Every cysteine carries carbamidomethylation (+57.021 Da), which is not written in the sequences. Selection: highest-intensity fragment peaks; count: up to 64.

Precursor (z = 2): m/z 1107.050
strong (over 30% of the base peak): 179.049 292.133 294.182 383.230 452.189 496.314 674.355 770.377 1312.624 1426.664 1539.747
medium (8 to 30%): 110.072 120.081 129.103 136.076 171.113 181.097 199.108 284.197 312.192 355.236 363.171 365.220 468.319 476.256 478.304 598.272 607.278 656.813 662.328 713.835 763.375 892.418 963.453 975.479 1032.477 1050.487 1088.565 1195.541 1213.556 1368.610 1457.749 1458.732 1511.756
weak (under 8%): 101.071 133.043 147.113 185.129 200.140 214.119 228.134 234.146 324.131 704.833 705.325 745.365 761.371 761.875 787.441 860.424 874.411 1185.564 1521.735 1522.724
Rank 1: ADHQPLTEASYVNIPTIALC (prob. 50%) / ADHQPLTEASYVNLPTIALC (prob. 50%)
I/L variants: identical fragment masses.
Neutral mass: 2212.085 Da
Fragment matches under the best match:
y1	179.049
y2	292.133
y3	363.171
y4	476.256
y6	674.355
y7	787.441
b3	324.131
b4	452.189
b6	662.328
b7	763.375
b8	892.418
b9	963.453
b10	1050.487
b11	1213.556
b11(2+)	607.278
b12	1312.624
b12(2+)	656.813
b13	1426.664
b13(2+)	713.835
b14	1539.747
b14(2+)	770.377
b7-H2O	745.365
b8-H2O	874.411
b10-H2O	1032.477
b11-H2O	1195.541
b11-H2O(2+)	598.272
b13-H2O(2+)	704.833
b13-NH3(2+)	705.325
b14-H2O	1521.735
b14-NH3	1522.724
b14-H2O(2+)	761.371
b16-H2O(2+)	860.424
a14	1511.756
internal PT-CO	171.113
internal PT-H2O	181.097
internal IA	185.129
internal PT	199.108
internal NI-CO	200.140
internal VN	214.119
internal NI	228.134
internal PLT-H2O	294.182
internal PLT	312.192
internal PTIA	383.230
internal PTIAL	496.314
Q immonium	101.071
H immonium	110.072
C(cam) immonium	133.043
Y immonium	136.076
b14-H2O(2+)+i	761.875

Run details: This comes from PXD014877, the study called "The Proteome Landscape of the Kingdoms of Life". Recorded for this sample: organism: Gallus gallus; fraction: high-pH fraction 7. Digest: trypsin. These are HCD spectra acquired on Q Exactive.